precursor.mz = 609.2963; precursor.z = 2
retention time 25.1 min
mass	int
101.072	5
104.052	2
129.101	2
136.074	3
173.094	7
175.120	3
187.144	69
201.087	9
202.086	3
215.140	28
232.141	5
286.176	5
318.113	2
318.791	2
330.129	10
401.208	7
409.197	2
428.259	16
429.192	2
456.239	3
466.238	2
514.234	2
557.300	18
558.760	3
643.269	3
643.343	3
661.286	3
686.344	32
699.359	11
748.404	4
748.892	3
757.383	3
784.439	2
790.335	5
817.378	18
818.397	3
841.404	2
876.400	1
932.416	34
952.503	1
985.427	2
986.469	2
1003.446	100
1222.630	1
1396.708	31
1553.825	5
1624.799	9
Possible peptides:
#1 TLADMEEPVGR (99%)
PTMs: none; Share of listed intensity explained: 74%; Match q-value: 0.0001; Species: Actinidia chinensis; Precursor neutral mass: 1216.578 Da; Stretches of unproven order: T1-L2, P8-V9
Annotated peaks: y1 175.12, y2 232.14, y4 428.26, y5 557.30, y6 686.34, y7 817.38, y7++ 409.20, y8 932.42, y9 1003.45, b2 215.14, b3 286.18, b4 401.21, b6 661.29, b7 790.34, b9 986.47, y9-H2O 985.43, b5-H2O 514.23, b6-H2O 643.27, a2 187.14, ADM internal 318.11, imm. M 104.05

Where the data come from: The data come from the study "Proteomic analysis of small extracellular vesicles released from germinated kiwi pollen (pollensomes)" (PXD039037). The sample was obtained from Actinidia chinensis. Sample conditions: material: extracellular vesicles from pollen; treatment: germinated pollen; medium: germination medium (10% sucrose, boric acid, calcium nitrate). Cleavage enzyme: trypsin. Spectra were acquired on TripleTOF 6600.